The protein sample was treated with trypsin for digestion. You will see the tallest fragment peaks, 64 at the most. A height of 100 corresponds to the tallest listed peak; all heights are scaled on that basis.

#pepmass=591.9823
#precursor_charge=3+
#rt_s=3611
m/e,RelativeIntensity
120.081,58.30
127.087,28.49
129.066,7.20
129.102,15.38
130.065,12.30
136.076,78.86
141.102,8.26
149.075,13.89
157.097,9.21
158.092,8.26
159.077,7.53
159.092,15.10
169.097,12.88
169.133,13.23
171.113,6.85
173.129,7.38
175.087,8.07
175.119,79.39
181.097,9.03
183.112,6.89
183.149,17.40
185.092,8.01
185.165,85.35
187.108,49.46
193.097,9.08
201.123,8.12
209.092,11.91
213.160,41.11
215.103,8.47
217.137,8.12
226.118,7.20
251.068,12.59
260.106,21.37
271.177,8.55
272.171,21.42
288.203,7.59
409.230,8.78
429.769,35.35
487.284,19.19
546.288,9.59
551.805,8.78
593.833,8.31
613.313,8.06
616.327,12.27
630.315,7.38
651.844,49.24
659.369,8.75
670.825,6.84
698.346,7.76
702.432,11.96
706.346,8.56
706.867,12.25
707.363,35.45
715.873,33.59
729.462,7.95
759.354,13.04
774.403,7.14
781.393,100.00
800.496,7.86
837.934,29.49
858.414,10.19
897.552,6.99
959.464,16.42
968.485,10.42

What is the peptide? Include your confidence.
VLMQAEEDRGPFIIR (confidence 99%)

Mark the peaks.
y1 (175.119) | y2 (288.203) | y6 (702.432) | y7^2+ (429.769) | y8^2+ (487.284) | y9^2+ (551.805) | y10^2+ (616.327) | y11^2+ (651.844) | y12^2+ (715.873) | y13^2+ (781.393) | y14^2+ (837.934) | b2 (213.160) | y1-17 (158.092) | y2-17 (271.177) | y12-18^2+ (706.867) | y12-17^2+ (707.363) | a2 (185.165) | int(MQ) (260.106) | imm F (120.081)

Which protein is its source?
protein-tyrosine-phosphatase (PTSG_00947, F2TXY6, Salpingoeca rosetta), residues 368 to 382.

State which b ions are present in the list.
b2.